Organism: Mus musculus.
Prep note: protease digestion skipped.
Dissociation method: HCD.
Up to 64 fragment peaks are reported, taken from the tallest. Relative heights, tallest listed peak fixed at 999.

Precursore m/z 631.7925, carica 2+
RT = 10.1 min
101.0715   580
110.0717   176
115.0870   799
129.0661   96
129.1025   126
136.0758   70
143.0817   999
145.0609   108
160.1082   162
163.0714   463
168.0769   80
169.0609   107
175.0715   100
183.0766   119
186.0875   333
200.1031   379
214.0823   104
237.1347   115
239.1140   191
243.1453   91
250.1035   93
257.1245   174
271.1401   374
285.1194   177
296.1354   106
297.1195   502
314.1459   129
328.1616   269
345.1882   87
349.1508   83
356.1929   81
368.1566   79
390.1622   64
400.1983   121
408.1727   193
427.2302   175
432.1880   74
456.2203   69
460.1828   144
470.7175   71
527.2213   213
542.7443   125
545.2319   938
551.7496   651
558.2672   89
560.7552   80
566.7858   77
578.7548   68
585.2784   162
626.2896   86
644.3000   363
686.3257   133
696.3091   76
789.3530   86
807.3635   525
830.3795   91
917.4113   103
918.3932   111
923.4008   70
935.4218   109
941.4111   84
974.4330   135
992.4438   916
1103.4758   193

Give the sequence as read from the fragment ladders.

Precursor: m/z 631.7925; charge: 2+; neutral mass: 1261.570 Da.

y series, C-terminal end first, starting from the mass of water plus a proton (19.018):
y2 163.0714: +144.0536 = a gap that fits G + S (order open)
y3 250.1035: +87.0321 = S
y5 408.1727: +158.0692 = a gap that fits A + S, or G + T (order open)
y6 545.2319: +137.0592 = H
y7 644.3000: +99.0681 = V
y8 807.3635: +163.0635 = Y
y9 935.4218: +128.0583 = Q
y10 992.4438: +57.0220 = G
Taking the last y ion from MH+ leaves 270.13 = a gap that fits N + R (order open)

b ladder, read from the N-terminal end, beginning with a proton (1.007):
b2 143.0817: +142.0744 = maybe A + A
b3 271.1401: +128.0584 = Q
b4 328.1616: +57.0215 = G
b5 456.2203: +128.0587 = Q

Partial sequence: [142.0744]QGQYVH[158.0692]S[144.0536].

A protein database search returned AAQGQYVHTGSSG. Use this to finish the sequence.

AA weighs 142.074, for the gap of 142.0744.
TG weighs 158.069, for the gap of 158.0692.
SG weighs 144.053, for the gap of 144.0536.
Total: 1261.569 Da calculated, 1261.570 Da from the precursor.

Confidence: 0.99
Ions assigned: 143.0817 -> b2, 545.2319 -> y6, 992.4438 -> y10, 115.0870 -> a2, 551.7496 -> y11-H2O^2, 101.0715 -> imm Q, 807.3635 -> y8, 163.0714 -> y2, 200.1031 -> int(AQ), 271.1401 -> b3, 644.3000 -> y7, 186.0875 -> int(QG), 328.1616 -> b4, 527.2213 -> y6-H2O, 1103.4758 -> y11-NH3, 408.1727 -> y5, 239.1140 -> int(HT), 110.0717 -> imm H, 257.1245 -> int(AQG), 974.4330 -> y10-H2O, 314.1459 -> int(QGQ), 400.1983 -> int(YVH), 237.1347 -> int(VH), 918.3932 -> y9-NH3, 935.4218 -> y9, 145.0609 -> y2-H2O, 296.1354 -> int(HTG), 917.4113 -> y9-H2O, 175.0715 -> int(SS), 250.1035 -> y3, 243.1453 -> a3, 626.2896 -> y7-H2O, 789.3530 -> y8-H2O, 349.1508 -> int(GQY), 560.7552 -> y11^2, 136.0758 -> imm Y, 456.2203 -> b5, 390.1622 -> y5-H2O